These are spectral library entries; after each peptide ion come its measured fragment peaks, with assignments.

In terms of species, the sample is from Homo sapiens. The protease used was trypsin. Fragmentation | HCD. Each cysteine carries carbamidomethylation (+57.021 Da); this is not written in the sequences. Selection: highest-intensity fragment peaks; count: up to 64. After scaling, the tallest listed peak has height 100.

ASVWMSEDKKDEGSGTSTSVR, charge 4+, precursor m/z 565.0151
104.053   11 (immonium M)
110.071   24
112.087   12 (immonium R-NH3)
113.071   15
120.081   16
127.087   36
129.102   53
131.081   47 (a2+)
132.080   15
136.076   22
147.112   19
149.071   19
159.077   48 (b2+)
159.092   100 (immonium W)
159.112   42 (SV-CO internal)
161.092   12 (TS-CO internal)
170.060   11
175.119   65 (y1+)
187.087   20
187.106   13 (SV internal)
189.087   14 (TS internal)
226.118   11
240.134   38 (b3-H2O+)
242.129   12
244.130   13 (DK internal)
246.128   10
258.163   20
274.186   14 (y2+)
286.154   43 (VW internal)
290.132   33 (TST internal)
318.125   18 (WM internal)
335.149   86
336.151   91
337.146   53
361.219   61 (y3+)
373.190   13 (SVW internal)
429.111   11
441.167   10
462.267   64 (y4+)
500.246   12
549.299   69 (y5+)
556.305   26
593.270   10
599.273   12 (b17+++)
629.371   12
650.352   12 (y6+)
655.297   12
655.628   17
661.632   24
667.308   18 (y18+++)
676.350   21 (y13++)
701.362   20
707.367   26 (y7+)
789.374   11 (y15-H2O++)
794.395   10 (y8+)
823.882   13
832.882   27 (y16-H2O++)
841.893   50 (y16++)
851.419   29 (y9+)
889.396   17 (b17-H2O++)
898.407   15
907.414   42 (y17++)
1000.455   15 (y18++)
1095.488   14 (y11+)
Confidence: very high

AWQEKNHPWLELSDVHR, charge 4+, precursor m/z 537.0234
155.127   17
159.092   95 (immonium W)
175.120   97 (y1+)
178.135   20
183.149   17
185.127   82
187.087   48
199.181   18
201.125   19
206.127   17 (y3++)
223.156   100
230.130   39 (a2+)
231.098   18
234.133   38
237.137   20
243.134   19
251.152   78
258.148   17
275.125   59
284.138   44
288.203   22
299.062   89
312.178   64 (y2+)
313.196   38
370.197   21
379.208   22
385.244   22
411.248   57 (y3+)
412.262   18
415.039   19
436.901   19
445.236   20
471.250   18
472.243   38
485.271   37
500.267   49
504.284   16
521.320   20
526.274   65 (y4+)
539.755   50
549.319   92
571.309   48
609.306   19
613.307   91 (y5+)
628.863   17
629.362   17
630.346   21
654.851   42
693.383   18
699.395   40
707.419   20
710.352   18 (b11++)
726.390   43 (y6+)
776.414   19
786.393   18
787.392   19
811.392   19
821.461   50
832.959   17
855.432   41 (y7+)
889.479   17
915.452   18
968.527   40 (y8+)
1072.594   36
Confidence: very high

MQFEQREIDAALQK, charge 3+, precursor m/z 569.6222
101.071   15 (immonium Q)
102.055   8 (immonium E)
104.053   100 (immonium M)
120.081   12 (immonium F)
129.102   42 (y1-H2O+)
130.086   14 (y1-NH3+)
134.993   6
136.076   11
143.118   7
147.113   22 (y1+)
149.074   46
173.080   9
175.119   6
191.091   10
201.123   7
226.154   7
240.134   7
242.149   6 (LQ internal)
243.080   18 (b2-NH3+)
257.161   13 (y2-H2O+)
258.144   24 (y2-NH3+)
259.116   7
260.106   36 (b2+)
275.171   15 (y2+)
277.128   14
375.233   8
388.255   9 (y3+)
459.293   6 (y4+)
474.303   6
519.939   8
530.330   18 (y5+)
540.830   16
557.943   6
578.789   9
586.328   15 (y10++)
610.298   6
642.328   6 (y11-NH3++)
645.357   12 (y6+)
650.846   18 (y11++)
667.832   6
685.390   8
696.357   11
715.867   7 (y12-NH3++)
716.370   9 (y12-NH3++ M+1)
724.380   95 (y12++)
771.375   6
779.405   7 (y13-H2O++)
779.898   31 (y13-NH3++)
784.473   13
788.410   27 (y13++)
797.404   18
855.507   9
881.511   8
910.489   6
918.433   16
989.461   7
1025.523   7
1026.524   9
1029.622   9
1060.507   18
1145.597   6
1173.587   17
1284.618   5
1301.646   13
Confidence: very high